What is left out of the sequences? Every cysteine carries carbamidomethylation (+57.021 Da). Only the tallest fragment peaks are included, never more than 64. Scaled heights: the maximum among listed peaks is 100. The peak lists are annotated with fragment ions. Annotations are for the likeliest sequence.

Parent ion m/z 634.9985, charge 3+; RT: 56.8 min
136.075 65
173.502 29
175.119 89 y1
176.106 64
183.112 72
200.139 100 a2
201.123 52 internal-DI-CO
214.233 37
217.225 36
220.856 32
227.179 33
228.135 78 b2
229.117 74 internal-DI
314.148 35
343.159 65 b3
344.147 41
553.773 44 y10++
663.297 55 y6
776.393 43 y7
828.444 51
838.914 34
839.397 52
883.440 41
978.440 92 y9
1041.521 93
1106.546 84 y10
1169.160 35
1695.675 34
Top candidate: LNDIDLIKSDINATSDR
Probability: 0.90
Chemical formula: C79H135N23O31; Precursor mass error: +2.2 ppm; Bonds covered: 7 of 16; Protein match: 26S proteasome regulatory subunit RPN1 (ASPBRDRAFT_128498, A0A1L9UFP5); Organism: Aspergillus brasiliensis; Measured neutral mass: 1901.974 Da; Residues whose order the peaks leave open: L1-N2, I4-I7, S9-D10, N12-D16

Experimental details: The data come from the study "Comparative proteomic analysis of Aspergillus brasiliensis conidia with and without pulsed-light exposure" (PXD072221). Sample organism: Aspergillus brasiliensis CBS 101740. Recorded for this sample: strain: CBS 101740; material: conidia; treatment: pulsed light; dose: 1.24 J/cm2. The digest was prepared with trypsin. Data were collected on Q Exactive HF.